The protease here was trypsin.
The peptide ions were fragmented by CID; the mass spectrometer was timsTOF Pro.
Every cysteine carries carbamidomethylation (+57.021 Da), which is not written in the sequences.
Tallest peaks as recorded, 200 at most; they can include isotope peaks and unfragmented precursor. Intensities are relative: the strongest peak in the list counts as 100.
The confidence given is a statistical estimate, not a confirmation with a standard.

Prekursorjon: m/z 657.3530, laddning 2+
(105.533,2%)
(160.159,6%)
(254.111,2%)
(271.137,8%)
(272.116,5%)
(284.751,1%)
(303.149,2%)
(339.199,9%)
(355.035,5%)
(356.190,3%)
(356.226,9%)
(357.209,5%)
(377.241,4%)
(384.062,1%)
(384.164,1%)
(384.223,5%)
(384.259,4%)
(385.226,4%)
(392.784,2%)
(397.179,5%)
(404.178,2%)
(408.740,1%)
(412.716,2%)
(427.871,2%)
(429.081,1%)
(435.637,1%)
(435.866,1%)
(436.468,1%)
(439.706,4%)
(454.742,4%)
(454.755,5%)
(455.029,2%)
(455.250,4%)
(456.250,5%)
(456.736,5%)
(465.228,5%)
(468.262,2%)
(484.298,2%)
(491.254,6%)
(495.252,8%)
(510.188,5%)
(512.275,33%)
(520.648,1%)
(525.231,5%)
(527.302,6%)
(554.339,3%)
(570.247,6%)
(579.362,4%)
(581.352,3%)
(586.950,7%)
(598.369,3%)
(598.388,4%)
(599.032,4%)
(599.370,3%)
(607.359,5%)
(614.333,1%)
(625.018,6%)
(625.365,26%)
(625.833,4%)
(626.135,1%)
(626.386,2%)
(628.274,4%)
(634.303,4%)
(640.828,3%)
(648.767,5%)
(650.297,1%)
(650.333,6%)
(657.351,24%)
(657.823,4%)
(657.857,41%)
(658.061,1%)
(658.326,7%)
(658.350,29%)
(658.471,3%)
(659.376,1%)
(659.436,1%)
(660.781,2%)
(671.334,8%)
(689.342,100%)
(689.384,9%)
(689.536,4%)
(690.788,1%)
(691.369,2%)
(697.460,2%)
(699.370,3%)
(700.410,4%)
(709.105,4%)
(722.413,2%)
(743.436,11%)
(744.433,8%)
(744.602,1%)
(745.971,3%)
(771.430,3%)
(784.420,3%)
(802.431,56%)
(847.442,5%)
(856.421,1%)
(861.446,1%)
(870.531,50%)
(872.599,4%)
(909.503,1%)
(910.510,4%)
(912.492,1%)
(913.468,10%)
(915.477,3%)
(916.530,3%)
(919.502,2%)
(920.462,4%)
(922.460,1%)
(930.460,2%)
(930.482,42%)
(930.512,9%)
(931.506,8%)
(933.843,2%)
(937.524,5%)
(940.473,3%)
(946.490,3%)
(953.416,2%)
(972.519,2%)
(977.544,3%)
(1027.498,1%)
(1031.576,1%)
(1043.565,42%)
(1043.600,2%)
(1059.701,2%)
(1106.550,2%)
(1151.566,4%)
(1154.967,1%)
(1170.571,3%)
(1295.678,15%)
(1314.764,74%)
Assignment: K[+27.9949]NIQLPTNTEK (prob. 0.55); [+27.9949]-KNIQLPTNTEK (prob. 0.25)
The peaks do not settle the modification site.
Peak assignments under the best match: 254.111 -> b2-NH3, 271.137 -> b2, 339.199 -> int QLP, 356.190 -> int NIQ, 356.226 -> a3, 384.223 -> b3, 456.736 -> y8-H2O++, 491.254 -> y4, 495.252 -> b4-NH3, 512.275 -> b4, 607.359 -> b5-H2O, 625.365 -> b5, 657.351 -> precursor++, 671.334 -> y6-H2O, 689.342 -> y6, 722.413 -> b6, 784.420 -> y7-H2O, 802.431 -> y7, 913.468 -> y8-NH3, 919.502 -> b8-H2O, 920.462 -> b8-NH3, 930.482 -> y8, 937.524 -> b8, 1043.565 -> y9